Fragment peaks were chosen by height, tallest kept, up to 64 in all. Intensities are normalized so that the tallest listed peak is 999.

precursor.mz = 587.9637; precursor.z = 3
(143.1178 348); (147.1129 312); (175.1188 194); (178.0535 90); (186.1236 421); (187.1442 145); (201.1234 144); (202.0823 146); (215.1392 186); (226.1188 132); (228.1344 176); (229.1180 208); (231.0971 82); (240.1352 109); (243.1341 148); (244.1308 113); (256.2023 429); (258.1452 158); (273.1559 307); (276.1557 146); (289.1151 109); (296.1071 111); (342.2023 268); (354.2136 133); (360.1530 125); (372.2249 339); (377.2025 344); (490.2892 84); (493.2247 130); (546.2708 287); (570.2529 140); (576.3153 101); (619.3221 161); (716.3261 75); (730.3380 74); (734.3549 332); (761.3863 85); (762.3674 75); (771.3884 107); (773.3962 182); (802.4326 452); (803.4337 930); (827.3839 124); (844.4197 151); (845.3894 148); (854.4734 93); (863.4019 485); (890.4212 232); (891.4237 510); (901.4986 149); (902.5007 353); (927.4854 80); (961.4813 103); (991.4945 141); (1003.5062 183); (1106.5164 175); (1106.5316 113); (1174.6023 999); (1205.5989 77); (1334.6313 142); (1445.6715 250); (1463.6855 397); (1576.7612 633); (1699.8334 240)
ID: [Carbamidomethyl]-KIEEVDKEDEITEK
Probability correct: 0.90
Chemical formula: C74H124N18O31 | Calculated mass: 1760.8680 Da | Intensity explained: 30% | Backbone bonds with an ion: 12 of 13 | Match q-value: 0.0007 | Protein's organism: Mus musculus | Observed mass: 1760.869 Da
Labelled peaks:
(143.1178 348) none; (147.1129 312) y1; (175.1188 194) none; (178.0535 90) none; (186.1236 421) b1; (187.1442 145) none; (201.1234 144) none; (202.0823 146) none; (215.1392 186) none; (226.1188 132) none; (228.1344 176) none; (229.1180 208) none; (231.0971 82) none; (240.1352 109) none; (243.1341 148) none; (244.1308 113) none; (256.2023 429) none; (258.1452 158) y2-H2O; (273.1559 307) none; (276.1557 146) y2; (289.1151 109) none; (296.1071 111) none; (342.2023 268) none; (354.2136 133) none; (360.1530 125) none; (372.2249 339) none; (377.2025 344) y3; (490.2892 84) y4; (493.2247 130) none; (546.2708 287) none; (570.2529 140) none; (576.3153 101) none; (619.3221 161) none; (716.3261 75) none; (730.3380 74) none; (734.3549 332) y6; (761.3863 85) none; (762.3674 75) none; (771.3884 107) b6; (773.3962 182) none; (802.4326 452) none; (803.4337 930) none; (827.3839 124) none; (844.4197 151) none; (845.3894 148) y7-H2O; (854.4734 93) none; (863.4019 485) y7; (890.4212 232) none; (891.4237 510) none; (901.4986 149) none; (902.5007 353) none; (927.4854 80) none; (961.4813 103) none; (991.4945 141) y8; (1003.5062 183) none; (1106.5164 175) y9; (1106.5316 113) none; (1174.6023 999) none; (1205.5989 77) y10; (1334.6313 142) y11; (1445.6715 250) y12-H2O; (1463.6855 397) y12; (1576.7612 633) y13; (1699.8334 240) none

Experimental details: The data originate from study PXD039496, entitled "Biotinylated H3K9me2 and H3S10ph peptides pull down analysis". Species of origin: Mus musculus. Experimental condition: strain: EGFP-SSC cell line; material: spermatogonial stem cell lysate; treatment: H3K9me2 peptide bait; time: 48 h differentiation co-culture; extract: biotin-streptavidin peptide pull-down, on-bead digest. Digestion of the proteins employed trypsin. Spectrometer: Orbitrap Fusion Lumos. The software merged each recognised isotope cluster into one peak at charge 1.